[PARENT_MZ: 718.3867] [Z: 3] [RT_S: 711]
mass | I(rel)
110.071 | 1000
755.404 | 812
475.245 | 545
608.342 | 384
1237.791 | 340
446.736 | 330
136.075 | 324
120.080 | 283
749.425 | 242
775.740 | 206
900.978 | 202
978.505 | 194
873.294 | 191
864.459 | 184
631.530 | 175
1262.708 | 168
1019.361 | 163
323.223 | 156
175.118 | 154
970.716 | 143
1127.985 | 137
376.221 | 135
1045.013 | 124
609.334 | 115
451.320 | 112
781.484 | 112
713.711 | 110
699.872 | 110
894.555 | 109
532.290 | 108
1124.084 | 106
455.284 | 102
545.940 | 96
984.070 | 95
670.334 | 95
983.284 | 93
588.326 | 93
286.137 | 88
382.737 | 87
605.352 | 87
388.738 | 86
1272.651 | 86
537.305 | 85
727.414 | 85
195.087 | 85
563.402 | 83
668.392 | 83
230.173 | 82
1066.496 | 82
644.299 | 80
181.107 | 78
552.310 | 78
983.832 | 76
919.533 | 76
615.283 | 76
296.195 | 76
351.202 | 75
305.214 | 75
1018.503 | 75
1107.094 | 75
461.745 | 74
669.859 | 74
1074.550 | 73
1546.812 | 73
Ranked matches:
* [+304.2071]-TMAFHGLLNDGTVGIFR - 99%
Mods: a TMTpro tag on the N-terminus
Elemental formula: C91[13C]7H154N24[15N]2O26S
Backbone bonds with an ion: 9 of 16
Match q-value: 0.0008
Order not shown by the fragments: T1-M2, G11-F16
Fragment annotation:
- imm(H), 110.071
- imm(F), 120.080
- y1, 175.118
- int(HG), 195.087
- cleaved tag, 305.214
- b5++, 446.736
- b6++, 475.245
- b2, 537.305
- b8++, 588.326
- b3, 608.342
- y13++, 699.872
- a4, 727.414
- y7, 749.425
- b4, 755.404
- y8, 864.459
- y9, 978.505
- y10-NH3, 1074.550
- b9-NH3, 1272.651

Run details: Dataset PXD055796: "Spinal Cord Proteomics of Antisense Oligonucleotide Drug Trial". The analysed material came from Homo sapiens. Recorded for this sample: run type: fraction series; material: spinal cord tissue; extract: high-pH reversed-phase peptide fraction; fraction: 24. Proteins were digested with trypsin. Tandem mass spectra were obtained on Orbitrap Astral by means of HCD fragmentation.